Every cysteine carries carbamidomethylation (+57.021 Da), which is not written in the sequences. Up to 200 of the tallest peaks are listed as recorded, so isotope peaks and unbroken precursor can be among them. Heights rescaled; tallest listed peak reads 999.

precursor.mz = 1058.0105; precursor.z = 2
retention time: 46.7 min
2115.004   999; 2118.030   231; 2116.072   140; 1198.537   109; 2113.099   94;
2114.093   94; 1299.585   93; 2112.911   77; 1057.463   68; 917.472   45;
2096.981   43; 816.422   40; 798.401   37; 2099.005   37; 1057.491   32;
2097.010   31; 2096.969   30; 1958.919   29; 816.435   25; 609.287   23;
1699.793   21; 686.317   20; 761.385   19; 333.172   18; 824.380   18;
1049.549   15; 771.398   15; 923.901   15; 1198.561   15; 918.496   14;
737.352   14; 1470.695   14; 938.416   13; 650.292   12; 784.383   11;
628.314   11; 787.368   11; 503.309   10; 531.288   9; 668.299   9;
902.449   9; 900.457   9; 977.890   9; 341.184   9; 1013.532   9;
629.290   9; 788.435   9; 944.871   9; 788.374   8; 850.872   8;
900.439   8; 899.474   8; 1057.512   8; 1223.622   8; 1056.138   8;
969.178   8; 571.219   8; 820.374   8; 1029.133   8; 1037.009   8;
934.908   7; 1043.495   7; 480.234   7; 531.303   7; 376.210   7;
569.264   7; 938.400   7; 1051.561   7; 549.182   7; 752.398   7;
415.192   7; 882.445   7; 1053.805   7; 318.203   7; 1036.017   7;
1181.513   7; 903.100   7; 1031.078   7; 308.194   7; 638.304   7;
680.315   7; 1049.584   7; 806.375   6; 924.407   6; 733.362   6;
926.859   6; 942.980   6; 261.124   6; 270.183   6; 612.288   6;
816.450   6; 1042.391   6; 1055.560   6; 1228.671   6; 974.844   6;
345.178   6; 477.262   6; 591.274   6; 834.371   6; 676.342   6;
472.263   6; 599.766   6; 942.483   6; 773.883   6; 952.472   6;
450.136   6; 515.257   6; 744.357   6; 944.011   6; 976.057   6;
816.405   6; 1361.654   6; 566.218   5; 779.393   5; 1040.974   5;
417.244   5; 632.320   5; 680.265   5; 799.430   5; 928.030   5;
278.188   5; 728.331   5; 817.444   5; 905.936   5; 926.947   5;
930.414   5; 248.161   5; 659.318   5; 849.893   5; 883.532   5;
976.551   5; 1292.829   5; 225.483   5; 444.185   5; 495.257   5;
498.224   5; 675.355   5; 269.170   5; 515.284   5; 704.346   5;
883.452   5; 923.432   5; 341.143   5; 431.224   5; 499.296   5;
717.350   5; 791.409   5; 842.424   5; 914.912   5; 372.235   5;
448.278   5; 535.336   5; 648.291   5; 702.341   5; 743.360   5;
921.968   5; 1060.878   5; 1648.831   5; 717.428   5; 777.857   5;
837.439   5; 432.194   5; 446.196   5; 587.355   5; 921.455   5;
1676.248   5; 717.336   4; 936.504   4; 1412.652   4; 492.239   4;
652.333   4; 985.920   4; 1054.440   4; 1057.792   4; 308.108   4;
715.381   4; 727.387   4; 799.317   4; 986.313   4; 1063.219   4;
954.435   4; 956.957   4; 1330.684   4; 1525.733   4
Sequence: GVLFNDGITPYNSGAEFGEK - 90%
Modified residues: none
Precursor mass error: +5.1 ppm
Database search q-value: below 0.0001
Measured neutral mass: 2114.006 Da
Residues the ladder does not order: G1-V2, D6-G7, P10-Y11, E16-F17, G18-K20
Assignments:
333.17 y3
609.29 y5
680.32 y6
737.35 y7
824.38 y8
938.42 y9
1198.54 y11
599.77 y11++
1299.59 y12
650.29 y12++
1412.65 y13
849.89 y16++
923.43 y17++
1958.92 y18
270.18 b3
417.24 b4
531.29 b5
816.42 b8
917.47 b9
591.27 y5-H2O
806.38 y8-H2O
1181.51 y11-NH3
914.91 y17-NH3++
628.31 b6-H2O
629.29 b6-NH3
686.32 b7-NH3
798.40 b8-H2O
899.47 b9-H2O
900.44 b9-NH3
1361.65 b13-NH3
788.44 a8
2115.00 precursor

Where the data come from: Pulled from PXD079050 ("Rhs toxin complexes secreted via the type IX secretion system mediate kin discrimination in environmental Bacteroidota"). The sample material stems from Chryseobacterium nematophagum. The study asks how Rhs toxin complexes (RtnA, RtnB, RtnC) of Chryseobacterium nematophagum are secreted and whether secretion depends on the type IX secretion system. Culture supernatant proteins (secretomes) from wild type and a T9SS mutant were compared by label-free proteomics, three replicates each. Sample details: material: culture supernatant (secreted proteins); time: overnight culture; extract: TCA precipitation. Proteolysis: trypsin. The data come from timsTOF HT.